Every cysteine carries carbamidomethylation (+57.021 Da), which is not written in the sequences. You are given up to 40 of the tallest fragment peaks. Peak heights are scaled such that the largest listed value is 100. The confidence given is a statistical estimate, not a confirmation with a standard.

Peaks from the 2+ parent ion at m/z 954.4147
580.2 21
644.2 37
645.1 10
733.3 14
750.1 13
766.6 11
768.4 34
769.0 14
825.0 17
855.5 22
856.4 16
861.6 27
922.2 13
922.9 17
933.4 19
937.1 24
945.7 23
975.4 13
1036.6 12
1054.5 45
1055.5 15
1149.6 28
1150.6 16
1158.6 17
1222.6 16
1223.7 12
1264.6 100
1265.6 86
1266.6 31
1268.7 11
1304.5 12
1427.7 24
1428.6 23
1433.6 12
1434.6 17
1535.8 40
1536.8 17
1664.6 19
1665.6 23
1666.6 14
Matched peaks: [(644.2, "b5"), (645.1, "b5 M+1"), (733.3, "y6"), (861.6, "y14++"), (933.4, "y8"), (945.7, "precursor-H2O++"), (975.4, "b8"), (1149.6, "y10-H2O"), (1150.6, "y10-H2O M+1"), (1264.6, "y11"), (1265.6, "y11 M+1"), (1304.5, "b11"), (1427.7, "y12"), (1428.6, "y12 M+1"), (1433.6, "b12"), (1664.6, "b14"), (1665.6, "b14 M+1")]
Ranking:
  GEFM(+15.99)YPSFSLEEACKP (99%)
Molecular formula: C85H122N18O28S2
Theoretical neutral mass: 1906.8117 Da
Cleavages seen: 8 of 15
Species: Ceratopteris richardii
Observed mass: 1906.815 Da
Residues the ladder does not order: G1-E2, F3-M4, P6-F8, S9-L10, A13-C14, K15-P16

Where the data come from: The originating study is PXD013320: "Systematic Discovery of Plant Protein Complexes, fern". The sample was sourced from Ceratopteris richardii. Conditions of this sample: run type: fraction series; material: frond extract; extract: native extract, size exclusion chromatography. Digestion protease: trypsin. Spectra were acquired on Orbitrap Fusion. Fragment m/z values are accurate only to about 0.5.